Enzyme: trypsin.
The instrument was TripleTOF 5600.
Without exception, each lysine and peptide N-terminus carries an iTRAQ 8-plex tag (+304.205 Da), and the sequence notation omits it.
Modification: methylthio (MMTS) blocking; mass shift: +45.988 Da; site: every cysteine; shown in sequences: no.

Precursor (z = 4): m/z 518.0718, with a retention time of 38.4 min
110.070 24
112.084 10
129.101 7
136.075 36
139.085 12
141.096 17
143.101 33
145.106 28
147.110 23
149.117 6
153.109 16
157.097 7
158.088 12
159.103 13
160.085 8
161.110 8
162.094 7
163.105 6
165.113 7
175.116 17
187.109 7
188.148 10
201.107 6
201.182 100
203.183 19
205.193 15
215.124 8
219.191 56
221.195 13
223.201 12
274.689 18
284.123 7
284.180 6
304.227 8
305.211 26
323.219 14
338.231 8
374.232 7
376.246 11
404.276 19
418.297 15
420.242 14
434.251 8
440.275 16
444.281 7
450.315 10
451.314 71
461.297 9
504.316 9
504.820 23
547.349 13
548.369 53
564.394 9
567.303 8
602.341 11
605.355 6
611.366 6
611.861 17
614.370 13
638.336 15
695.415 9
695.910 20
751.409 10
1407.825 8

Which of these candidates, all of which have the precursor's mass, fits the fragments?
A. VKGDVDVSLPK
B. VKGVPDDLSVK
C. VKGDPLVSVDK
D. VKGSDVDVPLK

A fits best.

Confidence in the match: 99%
Marked peaks: [(451.314, "y1"), (548.369, "y2"), (305.211, "whole tag"), (504.820, "b4++"), (695.910, "b8-H2O++"), (404.276, "b1"), (274.689, "y2++"), (611.861, "b6++"), (605.355, "KGD internal")]